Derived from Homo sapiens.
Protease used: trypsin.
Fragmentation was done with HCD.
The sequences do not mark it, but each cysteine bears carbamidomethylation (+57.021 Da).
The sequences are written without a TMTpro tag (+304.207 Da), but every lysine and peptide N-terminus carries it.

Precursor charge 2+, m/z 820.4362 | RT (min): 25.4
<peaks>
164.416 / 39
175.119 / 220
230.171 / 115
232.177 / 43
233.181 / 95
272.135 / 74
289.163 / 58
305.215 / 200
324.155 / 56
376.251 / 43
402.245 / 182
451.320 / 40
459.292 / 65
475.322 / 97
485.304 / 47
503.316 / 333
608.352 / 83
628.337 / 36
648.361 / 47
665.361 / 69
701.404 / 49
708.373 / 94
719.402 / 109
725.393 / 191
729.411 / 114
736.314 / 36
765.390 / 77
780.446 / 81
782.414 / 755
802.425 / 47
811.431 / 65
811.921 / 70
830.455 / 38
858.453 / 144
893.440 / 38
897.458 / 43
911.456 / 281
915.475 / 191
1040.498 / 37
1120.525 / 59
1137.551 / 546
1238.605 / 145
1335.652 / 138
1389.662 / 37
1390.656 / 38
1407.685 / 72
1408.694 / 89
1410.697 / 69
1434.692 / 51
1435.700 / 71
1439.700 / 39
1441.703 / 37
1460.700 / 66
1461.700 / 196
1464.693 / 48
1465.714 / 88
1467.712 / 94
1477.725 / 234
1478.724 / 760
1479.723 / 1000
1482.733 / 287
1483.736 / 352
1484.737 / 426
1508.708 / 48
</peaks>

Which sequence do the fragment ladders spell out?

Precursor record: m/z 820.4362 | charge 2+ | neutral mass 1638.858 Da.

In the y series, reading runs from the C-terminus and begins at water plus a proton (19.018):
y1 175.119: +156.101 = R
y2 289.163: +114.044 = N
y3 402.245: +113.082 = L/I
y5 628.337: +226.092 = tentatively E + P, order unknown
y6 725.393: +97.056 = P
y7 782.414: +57.021 = G
y8 911.456: +129.042 = E
y9 1040.498: +129.042 = E
y10 1137.551: +97.053 = P
Last y ion to whole peptide (MH+): 502.31 = tentatively P + T, after taking off the terminal +304.21, order unknown

b ions: N-terminus first, starting mass one proton (1.007):
b2 503.316: +502.309 = tentatively P + T, after taking off the terminal +304.21, order unknown
b4 729.411: +226.095 = tentatively E + P, order unknown
b5 858.453: +129.042 = E
b6 915.475: +57.022 = G

Result: <gap 502.309>PEEGP<gap 226.092>LNR, incomplete where a mass is shown. Read L as L or I.

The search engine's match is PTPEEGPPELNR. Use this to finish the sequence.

- [TMTpro]-PT: calculated 502.308, observed 502.309
- PE: calculated 226.095, observed 226.092
Calculated mass 1638.854 Da; observed 1638.858 Da.

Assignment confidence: 99%
What each peak is:
y1+ 175.119
y2-NH3+ 272.135
y2+ 289.163
whole tag 305.215
internal-PPE 324.155
y3+ 402.245
a2+ 475.322
b2-H2O+ 485.304
b2+ 503.316
y5+ 628.337
y6-NH3+ 708.373
y6+ 725.393
b4+ 729.411
y7-NH3+ 765.390
y7+ 782.414
precursor-H2O++ 811.431
precursor-NH3++ 811.921
a5+ 830.455
b5+ 858.453
y8-H2O+ 893.440
b6-H2O+ 897.458
y8+ 911.456
b6+ 915.475
y9+ 1040.498
y10-NH3+ 1120.525
y10+ 1137.551